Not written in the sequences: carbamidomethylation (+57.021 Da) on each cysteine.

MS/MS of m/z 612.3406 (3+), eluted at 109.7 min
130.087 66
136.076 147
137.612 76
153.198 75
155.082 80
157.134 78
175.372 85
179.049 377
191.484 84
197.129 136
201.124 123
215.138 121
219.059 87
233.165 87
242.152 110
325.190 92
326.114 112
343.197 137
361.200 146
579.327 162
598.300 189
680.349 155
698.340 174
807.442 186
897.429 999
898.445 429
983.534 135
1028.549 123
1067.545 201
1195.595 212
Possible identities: {"AGLTLALGAGLGAAAEHWR": 0.90}
Modified residues: none
Elemental formula: C82H131N25O23
Monoisotopic mass: 1833.9850 Da
Share of listed intensity explained: 49%
Bonds covered: 7 of 18
Source protein: Endonuclease G, mitochondrial (Endog, O08600)
Protein positions: 6-24
Order not shown by the fragments: A1-L3, L5-L7, G8-A9, G10-L11, G12-A14, A15-H17, W18-R19
Interpreted peaks: y2 (361.20), y5 (698.34), y8 (897.43), y10 (1067.55), y12 (1195.60), y12++ (598.30), b3 (242.15), b4 (343.20), b4-H2O (325.19), int LT-H2O (197.13), int LT (215.14)

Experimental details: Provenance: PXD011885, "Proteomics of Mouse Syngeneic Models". The sample was taken from Mus musculus. Experimental condition: strain: EL4; tumor type: T cell lymphoma; extract: membrane-enriched fraction. The proteins were cleaved with trypsin. The fragmentation method was HCD, and the measurements were made on Q Exactive.